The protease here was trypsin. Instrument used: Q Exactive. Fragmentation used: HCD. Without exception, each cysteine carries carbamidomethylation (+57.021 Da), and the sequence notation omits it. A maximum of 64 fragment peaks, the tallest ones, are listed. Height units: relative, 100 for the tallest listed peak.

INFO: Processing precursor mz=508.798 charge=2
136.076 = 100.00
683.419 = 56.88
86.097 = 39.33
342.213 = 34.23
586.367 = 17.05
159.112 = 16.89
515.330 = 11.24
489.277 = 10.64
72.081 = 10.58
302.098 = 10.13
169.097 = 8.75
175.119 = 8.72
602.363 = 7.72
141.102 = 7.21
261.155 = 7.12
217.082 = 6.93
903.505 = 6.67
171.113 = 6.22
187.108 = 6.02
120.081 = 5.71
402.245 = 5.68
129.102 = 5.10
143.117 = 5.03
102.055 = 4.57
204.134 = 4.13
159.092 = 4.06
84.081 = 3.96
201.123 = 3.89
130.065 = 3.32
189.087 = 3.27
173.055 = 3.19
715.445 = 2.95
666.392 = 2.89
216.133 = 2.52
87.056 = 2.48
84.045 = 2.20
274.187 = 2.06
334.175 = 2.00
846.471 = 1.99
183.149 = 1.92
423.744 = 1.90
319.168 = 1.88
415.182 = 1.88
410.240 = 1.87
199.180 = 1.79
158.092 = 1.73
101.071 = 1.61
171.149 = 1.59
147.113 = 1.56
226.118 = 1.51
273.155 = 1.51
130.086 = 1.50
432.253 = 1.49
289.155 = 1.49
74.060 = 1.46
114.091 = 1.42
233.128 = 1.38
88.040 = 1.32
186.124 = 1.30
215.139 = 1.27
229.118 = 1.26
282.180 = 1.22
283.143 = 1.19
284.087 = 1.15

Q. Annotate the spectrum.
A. 175.12 y1 +R; 274.19 y2 +V; 402.25 y3 +Q; 515.33 y4 +I; 586.37 y5 +A; 683.42 y6 +P; 342.21 y6++; 423.74 y7++ +Y; 903.51 y8 +G; 171.11 b2 +LG; 334.18 b3 +Y; 158.09 y1-NH3; 666.39 y6-NH3; 143.12 a2; 141.10 int. PA-CO; 169.10 int. PA; 282.18 int. PAI; 410.24 int. PAIQ; 72.08 imm V; 84.05 imm Q-NH3; 86.10 imm L/I; 101.07 imm Q; 136.08 imm Y

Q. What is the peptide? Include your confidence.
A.
#1 LGYPAIQVR: almost certain

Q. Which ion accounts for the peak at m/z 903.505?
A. m/z 903.505 is y8: the last 8 residues (GYPAIQVR), charge 1+.

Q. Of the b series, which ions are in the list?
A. b2 and b3.

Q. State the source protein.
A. Palmitoleoyl-protein carboxylesterase NOTUM (NOTUM, Q6P988), residues 252 to 260.